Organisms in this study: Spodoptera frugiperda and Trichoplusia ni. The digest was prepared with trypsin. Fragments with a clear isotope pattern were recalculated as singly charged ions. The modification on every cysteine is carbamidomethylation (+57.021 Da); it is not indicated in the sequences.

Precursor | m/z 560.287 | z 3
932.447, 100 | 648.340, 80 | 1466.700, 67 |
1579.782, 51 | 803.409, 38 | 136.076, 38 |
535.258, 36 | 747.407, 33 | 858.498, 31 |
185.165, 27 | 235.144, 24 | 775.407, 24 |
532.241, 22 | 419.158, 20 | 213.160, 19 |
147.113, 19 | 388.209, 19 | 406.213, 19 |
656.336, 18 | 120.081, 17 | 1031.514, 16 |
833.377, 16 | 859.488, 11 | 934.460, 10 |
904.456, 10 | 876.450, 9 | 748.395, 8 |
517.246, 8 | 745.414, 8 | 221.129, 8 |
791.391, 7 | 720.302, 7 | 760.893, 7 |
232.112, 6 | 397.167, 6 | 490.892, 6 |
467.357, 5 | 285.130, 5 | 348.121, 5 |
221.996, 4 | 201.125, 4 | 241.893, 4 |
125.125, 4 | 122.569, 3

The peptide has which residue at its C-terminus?
Lysine, written K.

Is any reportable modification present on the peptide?
Nope.

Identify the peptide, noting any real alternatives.
VLDRDGFEVLECVK
P(correct): 99%

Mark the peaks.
{"y1": 147.113, "y3": 406.213, "y4": 535.258, "y5": 648.340, "y6": 747.407, "y7": 876.450, "y12": 1466.700, "y13": 1579.782, "b2": 213.160, "b6": 656.336, "b7": 803.409, "b8": 932.447, "b9": 1031.514, "y4-H2O": 517.246, "a2": 185.165, "a7": 775.407, "a8": 904.456, "immonium F": 120.081}

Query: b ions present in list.
b2, b6, b7, b8 and b9.

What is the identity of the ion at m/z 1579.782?
m/z 1579.782 is identified as y13, representing the last 13 residues (LDRDGFEVLECVK), charge 1+.

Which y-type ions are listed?
y1, y3, y4, y5, y6, y7, y12 and y13.